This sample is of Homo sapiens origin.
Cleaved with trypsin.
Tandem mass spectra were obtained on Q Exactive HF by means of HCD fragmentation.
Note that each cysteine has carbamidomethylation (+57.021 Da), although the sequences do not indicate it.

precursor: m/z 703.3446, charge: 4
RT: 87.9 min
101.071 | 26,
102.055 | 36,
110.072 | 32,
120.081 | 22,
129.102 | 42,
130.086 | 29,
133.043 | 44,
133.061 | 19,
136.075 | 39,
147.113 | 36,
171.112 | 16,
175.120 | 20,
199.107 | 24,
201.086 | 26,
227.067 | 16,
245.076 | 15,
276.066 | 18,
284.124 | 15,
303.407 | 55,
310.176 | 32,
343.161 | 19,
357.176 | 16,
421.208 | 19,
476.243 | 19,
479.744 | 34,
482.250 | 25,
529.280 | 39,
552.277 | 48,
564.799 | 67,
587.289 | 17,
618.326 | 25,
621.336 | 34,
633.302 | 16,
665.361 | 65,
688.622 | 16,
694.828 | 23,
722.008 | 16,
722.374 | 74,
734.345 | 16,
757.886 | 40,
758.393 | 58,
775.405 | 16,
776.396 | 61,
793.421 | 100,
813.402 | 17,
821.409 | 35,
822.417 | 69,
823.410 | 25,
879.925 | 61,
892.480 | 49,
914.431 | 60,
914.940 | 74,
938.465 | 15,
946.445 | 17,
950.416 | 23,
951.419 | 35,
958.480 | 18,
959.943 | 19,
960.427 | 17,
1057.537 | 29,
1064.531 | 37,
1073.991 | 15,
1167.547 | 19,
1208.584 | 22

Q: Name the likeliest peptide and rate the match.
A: RPTIESHHVAISDAEDCVQLNQYK
Match probability: 99%

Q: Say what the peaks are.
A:
- 793.421: y6
- 722.374: b13^2
- 822.417: b15^2
- 564.799: b10^2
- 665.361: y5
- 776.396: y6-17
- 879.925: b16^2
- 758.393: b14^2 M+1
- 892.480: y7
- 552.277: y4
- 133.043: C(cam) immonium
- 129.102: y1-18
- 757.886: b14^2
- 136.075: Y immonium
- 529.280: b9^2
- 147.113: y1
- 102.055: E immonium
- 951.419: b17-17^2
- 479.744: b8^2
- 621.336: b11^2
- 310.176: y2
- 110.072: H immonium
- 1057.537: b9
- 130.086: y1-17
- 201.086: int AE
- 101.071: Q immonium
- 199.107: int PT
- 1167.547: y9
- 421.208: y3-17
- 959.943: b17^2
- 276.066: int DC
- 958.480: b8
- 813.402: b15-18^2
- 171.112: int VA
- 227.067: int ED-18
- 245.076: int ED

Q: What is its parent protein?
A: Calcium/calmodulin-dependent protein kinase kinase 1 (CAMKK1, Q8N5S9), residues 106 to 129.

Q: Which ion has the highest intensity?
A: That's y6 at m/z 793.421, in other words the last 6 residues (QLNQYK), charge 1+.